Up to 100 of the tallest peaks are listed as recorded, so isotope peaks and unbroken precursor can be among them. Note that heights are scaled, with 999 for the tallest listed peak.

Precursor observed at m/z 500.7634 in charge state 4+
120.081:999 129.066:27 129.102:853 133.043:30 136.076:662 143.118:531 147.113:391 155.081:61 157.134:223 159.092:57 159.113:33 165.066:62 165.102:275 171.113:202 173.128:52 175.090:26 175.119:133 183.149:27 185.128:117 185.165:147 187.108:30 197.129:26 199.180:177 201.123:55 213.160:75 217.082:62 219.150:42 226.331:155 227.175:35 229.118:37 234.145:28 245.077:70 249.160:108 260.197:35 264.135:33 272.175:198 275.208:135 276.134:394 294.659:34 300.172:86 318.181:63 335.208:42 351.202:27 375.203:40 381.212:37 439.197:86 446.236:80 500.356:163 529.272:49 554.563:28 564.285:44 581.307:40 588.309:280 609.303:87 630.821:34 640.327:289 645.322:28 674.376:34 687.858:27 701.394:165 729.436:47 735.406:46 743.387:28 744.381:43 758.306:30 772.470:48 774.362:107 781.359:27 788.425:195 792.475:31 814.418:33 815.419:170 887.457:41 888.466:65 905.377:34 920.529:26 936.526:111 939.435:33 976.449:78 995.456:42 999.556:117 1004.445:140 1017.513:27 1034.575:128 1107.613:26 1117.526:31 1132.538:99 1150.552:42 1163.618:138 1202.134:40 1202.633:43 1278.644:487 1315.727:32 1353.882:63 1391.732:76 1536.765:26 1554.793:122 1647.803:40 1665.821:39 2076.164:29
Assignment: AVFQYIDENQDRFVKK (99%)
Mods: none
Elemental formula: C91H138N24O27
Calculated mass: 1999.0163 Da
Matched intensity: 47%
Backbone bonds with an ion: 11 of 15
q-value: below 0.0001
Source protein: Cytosolic non-specific dipeptidase (Cndp2, Q6Q0N1)
Protein positions: 6-21
Species: Rattus norvegicus
Ions assigned: y1 at 147.113, y2 at 275.208, y6 at 792.475, y7 at 920.529, y8 at 1034.575, y9 at 1163.618, y10 at 1278.644, y11 at 1391.732, y12 at 1554.793, b2 at 171.113, b3 at 318.181, b4 at 446.236, b5 at 609.303, y1-H2O at 129.102, y10-H2O(2+) at 630.821, y11-NH3(2+) at 687.858, y13-NH3 at 1665.821, b3-H2O at 300.172, a2 at 143.118, a5 at 581.307, int. VFQ at 375.203, int. FQY at 439.197, immonium F at 120.081, immonium Y at 136.076
Likely also present: LIETYFSK [z=2] - b2 at 227.175, y2 at 234.145, y3 at 381.212, y5 at 645.322, y6 at 774.362, y7 at 887.457

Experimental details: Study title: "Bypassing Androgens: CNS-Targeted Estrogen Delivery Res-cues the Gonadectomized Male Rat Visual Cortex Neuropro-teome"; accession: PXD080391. Sample organism: Rattus norvegicus. The sample: strain: Brown Norway; material: visual cortex; treatment: orchiectomy. The protein sample was treated with trypsin for digestion. Instrument used: Orbitrap Exploris 480.